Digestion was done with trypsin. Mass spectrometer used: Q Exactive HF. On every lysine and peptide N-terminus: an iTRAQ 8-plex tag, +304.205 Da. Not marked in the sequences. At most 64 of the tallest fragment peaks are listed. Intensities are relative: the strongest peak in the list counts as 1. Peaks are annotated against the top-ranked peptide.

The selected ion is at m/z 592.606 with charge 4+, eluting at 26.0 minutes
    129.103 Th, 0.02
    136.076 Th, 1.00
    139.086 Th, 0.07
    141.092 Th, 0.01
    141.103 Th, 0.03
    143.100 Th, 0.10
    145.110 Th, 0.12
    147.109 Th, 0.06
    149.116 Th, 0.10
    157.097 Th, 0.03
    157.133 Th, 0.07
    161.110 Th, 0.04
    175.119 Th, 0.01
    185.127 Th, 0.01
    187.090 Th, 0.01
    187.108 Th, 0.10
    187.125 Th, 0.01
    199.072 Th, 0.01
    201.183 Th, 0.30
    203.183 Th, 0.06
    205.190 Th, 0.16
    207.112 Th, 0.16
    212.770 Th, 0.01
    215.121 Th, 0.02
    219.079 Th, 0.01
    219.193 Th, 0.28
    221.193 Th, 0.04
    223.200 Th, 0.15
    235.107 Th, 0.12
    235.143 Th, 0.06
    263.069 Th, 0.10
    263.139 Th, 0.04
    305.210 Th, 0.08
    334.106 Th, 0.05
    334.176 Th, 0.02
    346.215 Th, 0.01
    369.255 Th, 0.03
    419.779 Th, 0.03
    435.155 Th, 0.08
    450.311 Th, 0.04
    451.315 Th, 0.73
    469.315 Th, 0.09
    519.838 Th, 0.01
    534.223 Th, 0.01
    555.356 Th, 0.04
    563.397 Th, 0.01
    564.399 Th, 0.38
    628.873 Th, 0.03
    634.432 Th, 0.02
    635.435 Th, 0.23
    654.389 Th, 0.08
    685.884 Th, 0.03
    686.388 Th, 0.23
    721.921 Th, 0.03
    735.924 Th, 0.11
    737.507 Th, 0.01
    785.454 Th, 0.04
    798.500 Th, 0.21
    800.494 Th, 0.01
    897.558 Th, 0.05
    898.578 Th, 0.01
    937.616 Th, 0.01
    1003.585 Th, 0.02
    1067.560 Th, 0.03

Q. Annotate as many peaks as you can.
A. y1 = 451.32, y2 = 564.40, y3 = 635.44, y4 = 798.50, y5 = 897.56, b1 = 737.51, b1^2 = 369.26, b2^2 = 419.78, b3 = 937.62, b3^2 = 469.32, b4^2 = 519.84, b5^2 = 555.36, b6^2 = 628.87, b7^2 = 686.39, b8^2 = 735.92, b9^2 = 785.45, int. AL-CO = 157.13, int. AL = 185.13, int. YA-CO = 207.11, int. AM[Oxidation] = 219.08, int. YA = 235.11, int. VY-CO = 235.14, int. M[Oxidation]D = 263.07, int. VY = 263.14, int. AM[Oxidation]D = 334.11, int. VYA = 334.18, Imm-Y = 136.08, tag ion = 305.21

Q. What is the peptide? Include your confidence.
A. KTVTAM[Oxidation]DVVYALK
Est. probability: 0.99